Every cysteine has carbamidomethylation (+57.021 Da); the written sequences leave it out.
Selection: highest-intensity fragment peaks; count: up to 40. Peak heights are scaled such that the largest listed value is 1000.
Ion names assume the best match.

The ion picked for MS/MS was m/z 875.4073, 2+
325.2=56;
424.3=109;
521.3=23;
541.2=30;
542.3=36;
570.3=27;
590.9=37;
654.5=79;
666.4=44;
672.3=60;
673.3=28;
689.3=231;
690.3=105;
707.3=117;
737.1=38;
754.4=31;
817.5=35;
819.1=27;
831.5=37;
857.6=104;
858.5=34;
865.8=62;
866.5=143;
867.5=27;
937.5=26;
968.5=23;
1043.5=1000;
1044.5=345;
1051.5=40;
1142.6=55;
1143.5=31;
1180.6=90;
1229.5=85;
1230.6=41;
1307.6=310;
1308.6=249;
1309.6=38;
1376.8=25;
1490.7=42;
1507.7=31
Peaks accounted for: 1043.5 = y8; 1044.5 = y8 13C; 689.3 = b6-18; 866.5 = precursor-18^2; 707.3 = b6; 1229.5 = y10; 654.5 = y5; 1142.6 = y9; 1490.7 = y12; 1230.6 = y10 13C; 817.5 = y6; 1143.5 = y9 13C; 1376.8 = y11; 521.3 = b4
Proposed sequence: MQNFSVPEYFNFAR
Reliability: 0.99
Also possible: none in contention
Modifications: none
Molecular formula: C81H112N20O22S
Calculated mass: 1748.7981 Da
Mass error: +1.1 ppm
Share of listed intensity explained: 57%
Bonds covered: 7 of 13
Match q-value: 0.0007
Residues the ladder does not order: M1-Q2, P7-E8, F10-R14

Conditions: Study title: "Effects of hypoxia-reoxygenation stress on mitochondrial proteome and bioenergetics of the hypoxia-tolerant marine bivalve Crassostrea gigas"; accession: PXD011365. The sample analysed here came from Magallana gigas. Sample conditions: material: gill mitochondria; extract: phosphoprotein-enriched mitochondrial proteins. Digestion was done with trypsin. Note that fragmentation was by CID. Fragments were measured at unit resolution, so match them within 0.5 m/z.